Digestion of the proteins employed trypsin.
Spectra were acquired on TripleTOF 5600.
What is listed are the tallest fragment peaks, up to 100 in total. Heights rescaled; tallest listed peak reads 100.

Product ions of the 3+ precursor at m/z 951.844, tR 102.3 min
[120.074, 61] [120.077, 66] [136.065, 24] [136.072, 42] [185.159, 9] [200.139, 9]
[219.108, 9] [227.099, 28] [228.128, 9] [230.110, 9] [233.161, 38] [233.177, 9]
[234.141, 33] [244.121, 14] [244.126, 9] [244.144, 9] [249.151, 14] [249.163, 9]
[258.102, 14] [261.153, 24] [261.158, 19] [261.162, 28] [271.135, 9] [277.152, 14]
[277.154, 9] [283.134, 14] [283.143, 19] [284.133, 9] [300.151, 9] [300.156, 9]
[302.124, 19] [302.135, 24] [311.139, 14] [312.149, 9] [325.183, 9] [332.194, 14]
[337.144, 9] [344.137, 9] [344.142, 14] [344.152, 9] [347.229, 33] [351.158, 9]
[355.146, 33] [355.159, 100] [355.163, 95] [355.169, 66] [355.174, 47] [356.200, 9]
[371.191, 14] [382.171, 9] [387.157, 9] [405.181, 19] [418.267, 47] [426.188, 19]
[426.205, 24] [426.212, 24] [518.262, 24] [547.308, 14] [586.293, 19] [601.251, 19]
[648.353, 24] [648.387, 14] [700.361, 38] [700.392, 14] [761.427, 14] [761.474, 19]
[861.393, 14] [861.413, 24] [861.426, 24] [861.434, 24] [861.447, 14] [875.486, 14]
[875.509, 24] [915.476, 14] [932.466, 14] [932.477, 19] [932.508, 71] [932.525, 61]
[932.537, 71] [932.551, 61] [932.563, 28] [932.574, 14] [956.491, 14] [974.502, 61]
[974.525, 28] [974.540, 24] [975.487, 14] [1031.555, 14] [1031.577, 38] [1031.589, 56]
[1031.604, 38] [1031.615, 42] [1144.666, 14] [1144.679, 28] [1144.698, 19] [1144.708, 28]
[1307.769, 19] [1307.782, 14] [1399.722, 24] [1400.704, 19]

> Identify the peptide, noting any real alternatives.
IFAGELDDLPEQAFYLVGNITEAISK (99%)

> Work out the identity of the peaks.
233.161	a2
234.141	y2
261.158	b2
300.156	int GEL
302.135	int TEA
332.194	b3
347.229	y3
355.163	int PEQ
371.191	int AGEL
418.267	y4
518.262	b5
547.308	y5
648.353	y6
761.427	y7
861.393	b8
875.486	y8
915.476	y9-NH3
932.508	y9
956.491	b9-H2O
974.502	b9
1031.577	y10
1144.666	y11

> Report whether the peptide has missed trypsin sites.
Zero missed sites.

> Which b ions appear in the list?
b2, b3, b5, b8 and b9.